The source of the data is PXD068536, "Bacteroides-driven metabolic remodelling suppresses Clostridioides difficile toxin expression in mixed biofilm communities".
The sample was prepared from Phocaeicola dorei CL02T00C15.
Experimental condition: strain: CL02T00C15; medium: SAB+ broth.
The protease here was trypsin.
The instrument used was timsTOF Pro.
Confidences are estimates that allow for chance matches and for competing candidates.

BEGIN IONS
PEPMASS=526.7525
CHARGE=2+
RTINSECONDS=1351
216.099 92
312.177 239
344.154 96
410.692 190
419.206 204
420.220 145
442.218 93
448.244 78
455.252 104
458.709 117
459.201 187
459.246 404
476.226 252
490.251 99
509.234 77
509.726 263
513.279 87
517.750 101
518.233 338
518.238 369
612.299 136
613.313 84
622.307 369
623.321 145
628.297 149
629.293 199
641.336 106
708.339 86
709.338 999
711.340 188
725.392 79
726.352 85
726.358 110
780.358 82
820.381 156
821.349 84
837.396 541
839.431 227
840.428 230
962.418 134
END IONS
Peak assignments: y2+ +HR = 312.18; y3+ +F = 459.25; y4+ +Y = 622.31; y5+ +S = 709.34; y6+ +Q = 837.40; y6++ = 419.21; y7++ +N = 476.23; b2+ +TN = 216.10; b3+ +Q = 344.15; y3-NH3+ = 442.22; y6-NH3+ = 820.38; y6-NH3++ = 410.69; precursor-NH3++ = 518.24
Best match: TNQSYFHR
Confidence: 0.99
PTMs: none
Formula: C46H65N15O14
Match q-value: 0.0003
Precursor neutral mass: 1051.490 Da
Stretches of unproven order: H7-R8